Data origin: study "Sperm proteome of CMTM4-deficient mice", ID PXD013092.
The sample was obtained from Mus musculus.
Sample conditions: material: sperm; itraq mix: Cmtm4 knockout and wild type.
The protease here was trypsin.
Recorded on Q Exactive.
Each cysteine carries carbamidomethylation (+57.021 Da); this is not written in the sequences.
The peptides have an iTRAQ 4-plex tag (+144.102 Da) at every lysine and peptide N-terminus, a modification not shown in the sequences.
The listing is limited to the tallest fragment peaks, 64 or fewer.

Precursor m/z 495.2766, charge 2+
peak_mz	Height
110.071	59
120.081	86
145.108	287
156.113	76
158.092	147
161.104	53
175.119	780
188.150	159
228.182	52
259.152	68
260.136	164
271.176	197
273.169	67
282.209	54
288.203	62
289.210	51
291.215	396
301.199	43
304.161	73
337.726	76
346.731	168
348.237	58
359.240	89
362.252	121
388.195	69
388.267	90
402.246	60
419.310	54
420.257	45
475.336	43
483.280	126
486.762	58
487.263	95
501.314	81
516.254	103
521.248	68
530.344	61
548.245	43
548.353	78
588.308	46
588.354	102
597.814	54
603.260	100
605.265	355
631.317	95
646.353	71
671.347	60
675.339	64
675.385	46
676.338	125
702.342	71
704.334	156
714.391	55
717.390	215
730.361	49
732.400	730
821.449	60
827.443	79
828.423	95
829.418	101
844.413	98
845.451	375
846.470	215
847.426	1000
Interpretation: QASAEAIR
ID confidence: confident, 99%
Modifications: only the fixed ones | Formula: C38[13C]3H72N13[15N]O14 | Calculated mass: 988.5423 Da | Precursor mass error: -3.7 ppm | Backbone bonds with an ion: 5 of 7 | Protein: DnaJ homolog subfamily B member 3 (Dnajb3, O35723) | Taxon: Mus musculus
Ion assignments: tag ion (145.108); y1-NH3 (158.092); y1 (175.119); y2-NH3 (271.176); b1 (273.169); y2 (288.203); y3 (359.240); prec-NH3(2+) (486.762); b5 (631.317); y6 (646.353); y7 (717.390)